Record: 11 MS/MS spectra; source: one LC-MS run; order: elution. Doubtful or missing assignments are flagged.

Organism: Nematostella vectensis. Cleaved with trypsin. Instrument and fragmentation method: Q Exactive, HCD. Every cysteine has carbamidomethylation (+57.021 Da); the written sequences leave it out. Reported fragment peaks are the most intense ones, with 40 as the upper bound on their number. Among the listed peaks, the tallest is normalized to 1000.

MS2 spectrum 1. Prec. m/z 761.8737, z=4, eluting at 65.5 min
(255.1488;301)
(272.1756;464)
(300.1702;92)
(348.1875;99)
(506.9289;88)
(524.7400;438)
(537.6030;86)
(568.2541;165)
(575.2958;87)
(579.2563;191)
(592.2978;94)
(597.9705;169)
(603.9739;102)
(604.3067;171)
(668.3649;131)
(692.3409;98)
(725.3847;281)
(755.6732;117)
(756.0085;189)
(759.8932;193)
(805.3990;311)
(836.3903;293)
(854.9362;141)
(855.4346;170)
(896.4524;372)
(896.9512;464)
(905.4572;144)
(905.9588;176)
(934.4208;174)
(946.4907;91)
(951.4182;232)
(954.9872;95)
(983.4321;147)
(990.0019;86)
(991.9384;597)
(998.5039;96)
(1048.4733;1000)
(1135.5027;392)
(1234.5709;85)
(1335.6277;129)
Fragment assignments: y4 at 348.1875, y6 at 579.2563, y7 at 692.3409, y9 at 836.3903, y10 at 951.4182, y11 at 1048.4733, y11(2+) at 524.7400, y12 at 1135.5027, y12(2+) at 568.2541, y13 at 1234.5709, y14 at 1335.6277, b12(2+) at 668.3649, b13(2+) at 725.3847, b14(2+) at 805.3990, b15(2+) at 854.9362, b16(2+) at 905.4572, b16(3+) at 603.9739, b17(2+) at 954.9872, b18(2+) at 998.5039, b16-18(2+) at 896.4524, b16-17(2+) at 896.9512, b17-17(2+) at 946.4907, b18-17(2+) at 990.0019, b16(3+) isotope at 604.3067, b15(2+) isotope at 855.4346, b16(2+) isotope at 905.9588
Top hit: LKTNHIGHTGYLNCVTVSPDGSLCASGGK at M+1
Confidence: 0.90
Monoisotopic mass: 3042.4651 Da
Intensity explained: 68%
Neutral mass: 3043.466 Da (M+1 peak)

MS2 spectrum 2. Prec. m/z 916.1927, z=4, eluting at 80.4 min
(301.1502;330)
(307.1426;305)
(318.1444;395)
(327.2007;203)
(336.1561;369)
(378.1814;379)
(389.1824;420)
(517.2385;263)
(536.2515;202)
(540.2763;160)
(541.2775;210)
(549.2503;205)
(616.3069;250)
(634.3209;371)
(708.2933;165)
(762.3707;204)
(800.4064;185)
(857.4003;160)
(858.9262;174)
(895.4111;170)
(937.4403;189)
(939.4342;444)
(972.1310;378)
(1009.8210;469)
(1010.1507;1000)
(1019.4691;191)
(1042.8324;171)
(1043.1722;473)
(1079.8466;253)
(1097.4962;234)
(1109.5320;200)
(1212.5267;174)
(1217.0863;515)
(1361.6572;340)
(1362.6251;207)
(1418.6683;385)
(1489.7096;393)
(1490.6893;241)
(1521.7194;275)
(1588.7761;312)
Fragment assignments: y2 at 307.1426, y3 at 378.1814, y7 at 800.4064, y9 at 1097.4962, y9(2+) at 549.2503, y10 at 1212.5267, y13 at 1521.7194, y22(2+) at 1217.0863, y23(3+) at 857.4003, y24(3+) at 895.4111, y26(3+) at 972.1310, y27(3+) at 1009.8210, y28(3+) at 1042.8324, b3 at 336.1561, b6 at 634.3209, b25(2+) at 1362.6251, b3-18 at 318.1444, b4-18 at 389.1824, b5-18 at 517.2385, b6-18 at 616.3069, internal-TAQ at 301.1502, y27(3+) isotope at 1010.1507, y28(3+) isotope at 1043.1722
Top hit: SFTAQVIVMNHPGEIHAGYSPVLDCHTAHIACK at M+1
Confidence: 0.80
Alternative assignments: SFTAQVIVMN(deam)HPGEIHAGYSPVLDCHTAHIACK 0.05
The extra dalton could be deamidation or an isotope peak.
Neutral mass: 3660.742 Da (M+1 peak)

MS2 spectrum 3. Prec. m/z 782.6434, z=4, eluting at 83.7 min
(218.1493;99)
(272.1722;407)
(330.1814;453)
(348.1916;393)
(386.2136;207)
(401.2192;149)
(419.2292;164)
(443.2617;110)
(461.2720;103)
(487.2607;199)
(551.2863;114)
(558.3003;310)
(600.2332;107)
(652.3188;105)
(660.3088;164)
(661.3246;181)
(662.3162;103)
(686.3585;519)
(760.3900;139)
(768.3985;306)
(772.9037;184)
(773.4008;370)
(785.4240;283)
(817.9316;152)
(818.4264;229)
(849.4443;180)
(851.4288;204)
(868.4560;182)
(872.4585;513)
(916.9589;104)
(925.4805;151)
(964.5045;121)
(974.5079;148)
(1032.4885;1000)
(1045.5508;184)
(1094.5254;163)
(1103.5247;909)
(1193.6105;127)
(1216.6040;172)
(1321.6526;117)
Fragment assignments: y7 at 818.4264, y9 at 1094.5254, y10 at 1193.6105, y11 at 1321.6526, y11(2+) at 661.3246, y13(2+) at 768.3985, y14(2+) at 817.9316, y15(2+) at 868.4560, y16(2+) at 925.4805, b4 at 443.2617, b8 at 849.4443, y11-18(2+) at 652.3188, y16-17(2+) at 916.9589, y22-18(2+) at 1216.6040, b6-18(2+) at 330.1814, b7-18 at 760.3900
Top hit: KSQVFSTAADNQNTVTIQVFEGERPMTK at M+1
Confidence: 0.85
Monoisotopic mass: 3125.5452 Da
Intensity explained: 29%
Neutral mass: 3126.544 Da (M+1 peak)

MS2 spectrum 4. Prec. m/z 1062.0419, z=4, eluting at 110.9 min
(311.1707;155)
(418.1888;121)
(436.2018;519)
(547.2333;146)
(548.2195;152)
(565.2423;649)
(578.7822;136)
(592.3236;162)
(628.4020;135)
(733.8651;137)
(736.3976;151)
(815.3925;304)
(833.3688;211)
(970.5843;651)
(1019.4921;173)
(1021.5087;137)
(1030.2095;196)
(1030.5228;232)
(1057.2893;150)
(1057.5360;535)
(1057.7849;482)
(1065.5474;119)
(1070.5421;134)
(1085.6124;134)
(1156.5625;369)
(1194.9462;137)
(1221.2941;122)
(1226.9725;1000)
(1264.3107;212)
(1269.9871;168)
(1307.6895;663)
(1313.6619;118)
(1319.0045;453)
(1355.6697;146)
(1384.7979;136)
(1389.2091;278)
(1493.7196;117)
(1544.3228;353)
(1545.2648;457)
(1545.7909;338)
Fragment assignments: y6 at 628.4020, y8 at 970.5843, y9 at 1085.6124, y12(2+) at 736.3976, y23(2+) at 1307.6895, y24(2+) at 1389.2091, y32(3+) at 1226.9725, y33(3+) at 1269.9871, y34(3+) at 1319.0045, b3 at 436.2018, b4 at 565.2423, b8 at 1019.4921, b9 at 1156.5625, b9(2+) at 578.7822, b12(2+) at 733.8651, b13(2+) at 815.3925, b3-18 at 418.1888, b4-18 at 547.2333, b4-17 at 548.2195, p-17(4+) at 1057.2893, internal-PNV at 311.1707, internal-PPIFH at 592.3236, p-17(4+) isotope at 1057.5360, p-17(4+) 2nd isotope at 1057.7849
Top hit: CKFEPPIFHPNVYPSGTVCLSLLDEEKDWRPAVTIK at M+2
Confidence: 0.90
Monoisotopic mass: 4242.1282 Da
Intensity explained: 71%
Neutral mass: 4244.138 Da (M+2 peak)

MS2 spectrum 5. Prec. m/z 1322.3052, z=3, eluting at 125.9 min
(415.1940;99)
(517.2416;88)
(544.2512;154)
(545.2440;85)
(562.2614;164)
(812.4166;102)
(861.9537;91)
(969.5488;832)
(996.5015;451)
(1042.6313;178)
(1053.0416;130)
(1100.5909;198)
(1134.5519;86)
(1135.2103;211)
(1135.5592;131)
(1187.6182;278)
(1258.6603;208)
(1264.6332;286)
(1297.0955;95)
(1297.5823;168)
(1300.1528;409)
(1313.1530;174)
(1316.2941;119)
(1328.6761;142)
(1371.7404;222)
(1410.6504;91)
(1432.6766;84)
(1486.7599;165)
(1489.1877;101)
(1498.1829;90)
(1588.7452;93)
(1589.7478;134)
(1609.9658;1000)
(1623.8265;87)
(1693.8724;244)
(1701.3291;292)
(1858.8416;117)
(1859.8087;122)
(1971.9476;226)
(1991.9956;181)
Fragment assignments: b5 at 415.1940, b6 at 562.2614, b16 at 1858.8416, b17 at 1971.9476, b29(2+) at 1589.7478, b6-18 at 544.2512, b6-17 at 545.2440, p-18(3+) at 1316.2941
Top hit: TGGQAFPQCVFDHWQVLPGD(me)VHDLASM(ox)PGQVVANTR
Confidence: 0.20
Alternative assignments: TGGQAFPQCVFDHWQVLPGDVHD(me)LASM(ox)PGQVVANTR 0.20
Too few site-determining ions to place the modification firmly.
Neutral mass: 3963.894 Da

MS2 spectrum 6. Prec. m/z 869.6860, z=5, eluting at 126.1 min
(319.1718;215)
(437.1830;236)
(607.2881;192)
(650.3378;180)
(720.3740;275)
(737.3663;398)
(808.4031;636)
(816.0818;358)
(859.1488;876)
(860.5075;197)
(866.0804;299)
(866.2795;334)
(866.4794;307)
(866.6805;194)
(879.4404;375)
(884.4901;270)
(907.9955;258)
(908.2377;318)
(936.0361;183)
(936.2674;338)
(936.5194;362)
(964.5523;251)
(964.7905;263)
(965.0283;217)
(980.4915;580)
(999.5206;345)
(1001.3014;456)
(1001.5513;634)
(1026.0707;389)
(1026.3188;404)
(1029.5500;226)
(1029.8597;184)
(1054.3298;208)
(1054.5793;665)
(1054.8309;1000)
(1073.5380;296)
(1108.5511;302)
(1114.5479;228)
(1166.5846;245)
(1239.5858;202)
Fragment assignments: none
Top hit: no peptide assigned
Neutral mass: 4343.394 Da

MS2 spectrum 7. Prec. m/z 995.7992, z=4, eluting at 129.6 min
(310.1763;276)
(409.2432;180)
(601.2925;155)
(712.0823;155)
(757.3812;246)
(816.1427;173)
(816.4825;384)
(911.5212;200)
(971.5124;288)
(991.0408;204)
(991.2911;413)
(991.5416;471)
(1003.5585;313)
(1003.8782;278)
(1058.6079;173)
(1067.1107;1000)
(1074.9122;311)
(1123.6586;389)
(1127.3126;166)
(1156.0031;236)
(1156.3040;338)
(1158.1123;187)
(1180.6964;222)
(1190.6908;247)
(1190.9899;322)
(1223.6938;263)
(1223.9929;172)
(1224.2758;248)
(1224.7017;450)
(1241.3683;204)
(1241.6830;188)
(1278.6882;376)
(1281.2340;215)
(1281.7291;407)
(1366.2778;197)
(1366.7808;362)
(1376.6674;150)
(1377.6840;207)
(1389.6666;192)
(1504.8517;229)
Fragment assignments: y2 at 310.1763, y3 at 409.2432, y19(2+) at 1067.1107, y20(2+) at 1123.6586, y22(3+) at 816.1427, y23(2+) at 1281.2340, y25(2+) at 1366.2778, b6 at 601.2925, b8 at 757.3812, b10 at 971.5124, y19-17(2+) at 1058.6079, p-17(4+) at 991.0408, y22(3+) isotope at 816.4825, p-17(4+) isotope at 991.2911, p-17(4+) 2nd isotope at 991.5416, y23(2+) isotope at 1281.7291, y25(2+) isotope at 1366.7808
Top hit: KEANASGVTLFEGLDSILPPSRPSGLPLRLPLQDVYK at M+2
Confidence: 0.90
Monoisotopic mass: 3977.1626 Da
Intensity explained: 49%
Neutral mass: 3979.168 Da (M+2 peak)

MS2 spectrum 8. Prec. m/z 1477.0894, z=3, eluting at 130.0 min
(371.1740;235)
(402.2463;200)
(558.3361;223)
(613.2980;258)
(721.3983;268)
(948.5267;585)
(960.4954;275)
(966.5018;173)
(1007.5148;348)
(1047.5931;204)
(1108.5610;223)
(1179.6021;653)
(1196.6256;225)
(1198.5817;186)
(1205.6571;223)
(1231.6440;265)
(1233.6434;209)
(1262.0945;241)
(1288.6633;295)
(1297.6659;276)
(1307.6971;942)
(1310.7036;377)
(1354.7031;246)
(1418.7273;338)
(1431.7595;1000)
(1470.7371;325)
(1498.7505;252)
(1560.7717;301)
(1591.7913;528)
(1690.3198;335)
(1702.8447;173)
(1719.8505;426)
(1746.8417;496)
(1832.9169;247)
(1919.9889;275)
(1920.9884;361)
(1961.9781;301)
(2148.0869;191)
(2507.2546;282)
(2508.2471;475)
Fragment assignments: y3 at 402.2463, y5 at 558.3361, y6 at 721.3983, y9 at 948.5267, y10 at 1047.5931, y12 at 1205.6571, y14 at 1431.7595, y15 at 1591.7913, y16 at 1719.8505, y17 at 1832.9169, y18 at 1961.9781, y20 at 2148.0869, y23 at 2507.2546, b8 at 1007.5148, b9 at 1108.5610, b10 at 1179.6021, b11 at 1307.6971, b16 at 1919.9889, b16(2+) at 960.4954, b22(2+) at 1297.6659, b29(2+) at 1690.3198, b22-18(2+) at 1288.6633, internal-PCL at 371.1740, internal-PCLLE at 613.2980, b16 isotope at 1920.9884, y23 isotope at 2508.2471
Top hit: RVLYACMLTAKPCLLEPVYSVEIQCPESAVGGIYGVLNR at M+3
Confidence: 0.80
Alternative assignments: RVLYACMLTAKPCLLEPVYSVEIQ(deam)CPESAVGGIYGVLNR at M+2 0.10
The extra dalton could be deamidation or an isotope peak.
Neutral mass: 4428.246 Da (M+3 peak)

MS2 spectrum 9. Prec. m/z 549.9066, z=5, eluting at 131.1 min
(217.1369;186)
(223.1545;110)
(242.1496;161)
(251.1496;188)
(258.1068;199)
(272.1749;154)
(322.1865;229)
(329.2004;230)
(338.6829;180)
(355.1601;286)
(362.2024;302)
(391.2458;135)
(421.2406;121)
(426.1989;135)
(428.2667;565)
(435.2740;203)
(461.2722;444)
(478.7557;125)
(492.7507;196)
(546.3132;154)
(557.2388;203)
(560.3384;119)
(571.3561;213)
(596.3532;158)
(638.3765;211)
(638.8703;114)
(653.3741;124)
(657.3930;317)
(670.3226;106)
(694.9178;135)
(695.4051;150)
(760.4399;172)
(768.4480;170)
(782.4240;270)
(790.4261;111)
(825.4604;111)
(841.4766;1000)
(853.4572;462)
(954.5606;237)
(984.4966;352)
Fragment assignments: y3 at 362.2024, y4 at 461.2722, y5 at 560.3384, y6 at 657.3930, y6(2+) at 329.2004, y8 at 841.4766, y8(2+) at 421.2406, y9 at 954.5606, y10(2+) at 546.3132, y12(2+) at 638.3765, y13(2+) at 694.9178, y14(2+) at 760.4399, b3 at 428.2667, b5 at 596.3532, b6 at 653.3741, b7 at 782.4240, b8 at 853.4572, b9 at 984.4966, b9(2+) at 492.7507, b12-17(2+) at 670.3226, a8 at 825.4604, internal-IH-28 at 223.1545, internal-LQ at 242.1496, internal-IH at 251.1496, internal-AGE at 258.1068, internal-AIH at 322.1865, internal-PAGE at 355.1601, internal-PAGEA at 426.1989, internal-IAIH at 435.2740, internal-PAGEAM at 557.2388
Top hit: KWLPAGEAMLQMIAIHLPSPVVSQK at M+1
Confidence: 0.99
Monoisotopic mass: 2743.4917 Da
Intensity explained: 83%
Neutral mass: 2744.497 Da (M+1 peak)

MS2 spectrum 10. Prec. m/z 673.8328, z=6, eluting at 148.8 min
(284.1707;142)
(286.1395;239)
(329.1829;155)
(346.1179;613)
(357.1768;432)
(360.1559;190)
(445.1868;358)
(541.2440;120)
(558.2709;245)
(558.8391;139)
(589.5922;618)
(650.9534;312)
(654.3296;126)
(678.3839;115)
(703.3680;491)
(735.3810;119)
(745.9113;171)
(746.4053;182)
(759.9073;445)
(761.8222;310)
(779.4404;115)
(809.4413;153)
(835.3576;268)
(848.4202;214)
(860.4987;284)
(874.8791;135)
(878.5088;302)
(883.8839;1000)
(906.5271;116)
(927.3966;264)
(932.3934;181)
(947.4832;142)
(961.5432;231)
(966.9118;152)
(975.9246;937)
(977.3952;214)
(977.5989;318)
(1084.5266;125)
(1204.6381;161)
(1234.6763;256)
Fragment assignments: y2 at 284.1707, y9 at 1084.5266, y12(2+) at 761.8222, y13(2+) at 835.3576, y14(2+) at 883.8839, y14(3+) at 589.5922, y15(2+) at 927.3966, y16(2+) at 975.9246, y16(3+) at 650.9534, b3 at 346.1179, b4 at 445.1868, b5 at 558.2709, b14(2+) at 703.3680, b15(2+) at 759.9073, b16(2+) at 809.4413, y14-18(2+) at 874.8791, y16-18(2+) at 966.9118, b5-17 at 541.2440, b6-17 at 654.3296, internal-LGD at 286.1395, internal-GDIA at 357.1768, internal-PFD at 360.1559
Top hit: CNAVLLGDIAHIAGLVAADVIPSPFDYCHVCTTTTHK at M+1
Confidence: 0.90
Monoisotopic mass: 4035.9645 Da
Intensity explained: 69%
Neutral mass: 4036.953 Da (M+1 peak)

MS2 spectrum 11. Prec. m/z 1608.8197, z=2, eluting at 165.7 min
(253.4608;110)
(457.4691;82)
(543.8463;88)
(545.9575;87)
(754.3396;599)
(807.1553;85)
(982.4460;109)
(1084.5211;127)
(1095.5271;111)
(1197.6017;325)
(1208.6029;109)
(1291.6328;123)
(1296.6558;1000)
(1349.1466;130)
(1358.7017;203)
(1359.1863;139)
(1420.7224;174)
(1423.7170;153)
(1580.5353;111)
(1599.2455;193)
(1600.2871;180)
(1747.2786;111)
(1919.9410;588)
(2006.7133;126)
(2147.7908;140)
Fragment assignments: y7 at 754.3396, y9 at 982.4460, y10 at 1095.5271, y11 at 1208.6029, y18 at 1919.9410, b11 at 1084.5211, b12 at 1197.6017, b13 at 1296.6558
Top hit: AGSAVDAFIDHLVPLLESGDIIIDGGNSEYK at M+1
Confidence: 0.60
Neutral mass: 3215.625 Da (M+1 peak)